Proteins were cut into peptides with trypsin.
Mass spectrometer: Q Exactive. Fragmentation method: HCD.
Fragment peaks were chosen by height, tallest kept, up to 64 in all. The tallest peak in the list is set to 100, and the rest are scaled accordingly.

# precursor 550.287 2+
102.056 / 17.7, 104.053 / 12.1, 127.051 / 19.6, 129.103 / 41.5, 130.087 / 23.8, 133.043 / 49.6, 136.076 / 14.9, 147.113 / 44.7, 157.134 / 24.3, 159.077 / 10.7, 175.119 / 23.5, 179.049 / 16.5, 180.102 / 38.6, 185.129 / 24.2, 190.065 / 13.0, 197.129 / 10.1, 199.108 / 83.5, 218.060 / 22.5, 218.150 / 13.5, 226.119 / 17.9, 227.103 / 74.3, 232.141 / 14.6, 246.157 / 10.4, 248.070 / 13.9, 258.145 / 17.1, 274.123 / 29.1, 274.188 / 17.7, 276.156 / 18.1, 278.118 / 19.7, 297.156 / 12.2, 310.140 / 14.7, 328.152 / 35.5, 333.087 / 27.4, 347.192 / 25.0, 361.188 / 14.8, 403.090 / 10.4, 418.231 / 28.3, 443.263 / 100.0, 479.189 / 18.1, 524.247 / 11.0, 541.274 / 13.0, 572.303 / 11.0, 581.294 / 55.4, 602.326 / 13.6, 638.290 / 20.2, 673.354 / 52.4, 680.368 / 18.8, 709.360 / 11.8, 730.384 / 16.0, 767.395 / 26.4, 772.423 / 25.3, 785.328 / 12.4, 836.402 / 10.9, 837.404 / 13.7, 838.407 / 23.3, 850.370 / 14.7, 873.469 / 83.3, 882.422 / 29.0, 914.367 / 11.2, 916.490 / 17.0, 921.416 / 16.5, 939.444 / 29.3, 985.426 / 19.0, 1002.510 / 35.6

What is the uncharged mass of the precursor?
Computed: 1098.559 Da. Method: (m/z − 1.00728) × 2.

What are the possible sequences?
PETVTEPQAK [near certain]

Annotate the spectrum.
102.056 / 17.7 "immonium E", 104.053 / 12.1 "n/a", 127.051 / 19.6 "n/a", 129.103 / 41.5 "y1-H2O", 130.087 / 23.8 "y1-NH3", 133.043 / 49.6 "n/a", 136.076 / 14.9 "n/a", 147.113 / 44.7 "y1", 157.134 / 24.3 "n/a", 159.077 / 10.7 "n/a", 175.119 / 23.5 "n/a", 179.049 / 16.5 "n/a", 180.102 / 38.6 "n/a", 185.129 / 24.2 "n/a", 190.065 / 13.0 "n/a", 197.129 / 10.1 "n/a", 199.108 / 83.5 "a2", 218.060 / 22.5 "n/a", 218.150 / 13.5 "y2", 226.119 / 17.9 "n/a", 227.103 / 74.3 "b2", 232.141 / 14.6 "n/a", 246.157 / 10.4 "n/a", 248.070 / 13.9 "n/a", 258.145 / 17.1 "n/a", 274.123 / 29.1 "n/a", 274.188 / 17.7 "n/a", 276.156 / 18.1 "n/a", 278.118 / 19.7 "n/a", 297.156 / 12.2 "internal PQA", 310.140 / 14.7 "b3-H2O", 328.152 / 35.5 "b3", 333.087 / 27.4 "n/a", 347.192 / 25.0 "n/a", 361.188 / 14.8 "n/a", 403.090 / 10.4 "n/a", 418.231 / 28.3 "n/a", 443.263 / 100.0 "y4", 479.189 / 18.1 "n/a", 524.247 / 11.0 "n/a", 541.274 / 13.0 "n/a", 572.303 / 11.0 "y5", 581.294 / 55.4 "n/a", 602.326 / 13.6 "n/a", 638.290 / 20.2 "n/a", 673.354 / 52.4 "y6", 680.368 / 18.8 "n/a", 709.360 / 11.8 "n/a", 730.384 / 16.0 "n/a", 767.395 / 26.4 "n/a", 772.423 / 25.3 "y7", 785.328 / 12.4 "n/a", 836.402 / 10.9 "n/a", 837.404 / 13.7 "n/a", 838.407 / 23.3 "n/a", 850.370 / 14.7 "n/a", 873.469 / 83.3 "y8", 882.422 / 29.0 "b8", 914.367 / 11.2 "n/a", 916.490 / 17.0 "n/a", 921.416 / 16.5 "n/a", 939.444 / 29.3 "n/a", 985.426 / 19.0 "n/a", 1002.510 / 35.6 "y9"

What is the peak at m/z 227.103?
m/z: 227.103 | Ion: b2 | Description: the first 2 residues (PE), charge 1+

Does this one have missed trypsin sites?
None.